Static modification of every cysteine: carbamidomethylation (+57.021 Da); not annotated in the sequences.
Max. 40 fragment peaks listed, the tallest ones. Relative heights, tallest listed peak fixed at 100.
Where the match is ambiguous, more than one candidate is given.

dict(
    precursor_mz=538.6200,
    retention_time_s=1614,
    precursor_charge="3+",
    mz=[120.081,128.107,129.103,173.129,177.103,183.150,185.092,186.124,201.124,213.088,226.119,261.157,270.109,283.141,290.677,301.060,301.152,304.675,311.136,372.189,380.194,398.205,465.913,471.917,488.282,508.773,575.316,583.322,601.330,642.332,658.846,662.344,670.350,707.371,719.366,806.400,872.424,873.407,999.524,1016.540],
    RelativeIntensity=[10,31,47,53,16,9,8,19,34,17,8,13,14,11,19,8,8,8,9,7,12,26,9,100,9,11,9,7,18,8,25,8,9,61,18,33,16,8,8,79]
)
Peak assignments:
y(1)-H2O+ 129.103
a(2)+ 173.129
int PD-CO 185.092
int GK 186.124
b(2)+ 201.124
int PD 213.088
y(2)+ 261.157
int PDG 270.109
int DGK 301.152
y(3)-NH3+ 372.189
int PDGK 398.205
y(14)+++ 471.917
y(4)+ 488.282
y(10)++ 508.773
y(5)+ 575.316
y(12)++ 601.330
y(13)++ 658.846
y(6)+ 662.344
y(14)++ 707.371
y(7)+ 719.366
y(8)+ 806.400
y(10)+ 1016.540
Possible identities:
1) VTPDGKPISGSSVQNK (confidence 99%)
Modified residues: none; Calculated mass: 1612.8420 Da; Intensity explained: 75%; Bond coverage: 10 of 15; From protein: SPARC-related modular calcium-binding protein 1 (SMOC1, Q9H4F8); Protein positions: 139-154; Taxon: Homo sapiens; Stretches of unproven order: V1-T2, G5-K6, P7-I8, V13-Q14, N15-K16

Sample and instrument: This one is from Homo sapiens. How were the ions fragmented? By HCD.